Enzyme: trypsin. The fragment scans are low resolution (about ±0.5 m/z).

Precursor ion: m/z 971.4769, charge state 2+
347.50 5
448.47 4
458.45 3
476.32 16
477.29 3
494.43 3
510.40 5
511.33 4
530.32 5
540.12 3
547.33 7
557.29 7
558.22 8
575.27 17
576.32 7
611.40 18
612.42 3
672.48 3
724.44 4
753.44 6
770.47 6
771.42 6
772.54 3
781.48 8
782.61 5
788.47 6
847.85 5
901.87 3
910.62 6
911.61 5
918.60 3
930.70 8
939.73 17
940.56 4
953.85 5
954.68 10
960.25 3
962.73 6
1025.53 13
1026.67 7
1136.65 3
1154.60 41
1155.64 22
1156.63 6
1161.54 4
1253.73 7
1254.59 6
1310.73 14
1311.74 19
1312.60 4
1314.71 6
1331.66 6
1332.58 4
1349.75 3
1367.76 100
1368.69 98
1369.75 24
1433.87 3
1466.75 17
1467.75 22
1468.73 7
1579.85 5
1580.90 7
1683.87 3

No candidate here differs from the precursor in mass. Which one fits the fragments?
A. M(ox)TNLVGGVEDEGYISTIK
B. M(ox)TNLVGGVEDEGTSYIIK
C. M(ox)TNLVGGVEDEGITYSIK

Result: C, M(ox)TNLVGGVEDEGITYSIK.

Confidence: 99%
Assigned peaks: 476.32 (b4+) | 477.29 (b4+ M+1) | 510.40 (y4+) | 547.33 (a5+) | 557.29 (b5-H2O+) | 558.22 (b5-NH3+) | 575.27 (b5+) | 576.32 (b5+ M+1) | 611.40 (y5+) | 612.42 (y5+ M+1) | 672.48 (b7-NH3+) | 724.44 (y6+) | 770.47 (b8-H2O+) | 781.48 (y7+) | 788.47 (b8+) | 910.62 (y8+) | 1025.53 (y9+) | 1026.67 (y9+ M+1) | 1136.65 (y10-H2O+) | 1154.60 (y10+) | 1155.64 (y10+ M+1) | 1161.54 (b11+) | 1253.73 (y11+) | 1254.59 (y11+ M+1) | 1310.73 (y12+) | 1314.71 (b13-NH3+) | 1331.66 (b13+) | 1332.58 (b13+ M+1) | 1349.75 (y13-H2O+) | 1367.76 (y13+) | 1368.69 (y13+ M+1) | 1466.75 (y14+) | 1579.85 (y15+)